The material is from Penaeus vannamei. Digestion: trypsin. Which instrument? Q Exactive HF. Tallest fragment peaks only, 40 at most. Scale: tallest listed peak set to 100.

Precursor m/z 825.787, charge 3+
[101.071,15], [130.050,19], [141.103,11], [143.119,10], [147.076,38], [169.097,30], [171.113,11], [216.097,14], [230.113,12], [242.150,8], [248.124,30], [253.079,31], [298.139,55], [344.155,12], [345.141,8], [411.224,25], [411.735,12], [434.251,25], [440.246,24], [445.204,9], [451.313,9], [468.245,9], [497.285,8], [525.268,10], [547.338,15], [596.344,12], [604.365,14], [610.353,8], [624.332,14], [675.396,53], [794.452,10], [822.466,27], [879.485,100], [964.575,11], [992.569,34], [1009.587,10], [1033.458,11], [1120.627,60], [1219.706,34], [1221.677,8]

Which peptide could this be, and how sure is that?
- [+304.2054]-ELGAFGLQVPAELGGVGLTNTQ: 99%

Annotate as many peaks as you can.
Q immonium at 101.07 | y1-NH3 at 130.05 | internal PA-CO at 141.10 | internal LG-CO at 143.12 | y1 at 147.08 | internal PA at 169.10 | internal LG at 171.11 | internal TN at 216.10 | y2-H2O at 230.11 | internal LQ at 242.15 | y2 at 248.12 | internal PAE at 298.14 | y3-H2O at 344.16 | y3-NH3 at 345.14 | internal PAEL at 411.22 | b1 at 434.25 | y4-H2O at 445.20 | internal PAELG at 468.25 | internal PAELGG at 525.27 | b2 at 547.34 | b3 at 604.37 | b4 at 675.40 | b5 at 822.47 | b6 at 879.49 | a7 at 964.58 | b7 at 992.57 | b8 at 1120.63 | b9 at 1219.71

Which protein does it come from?
Very long-chain specific acyl-CoA dehydrogenase, mitochondrial (C7M84_018746, A0A3R7LUJ6), residues 404 to 425 (not unique: other genes encoding it, 1).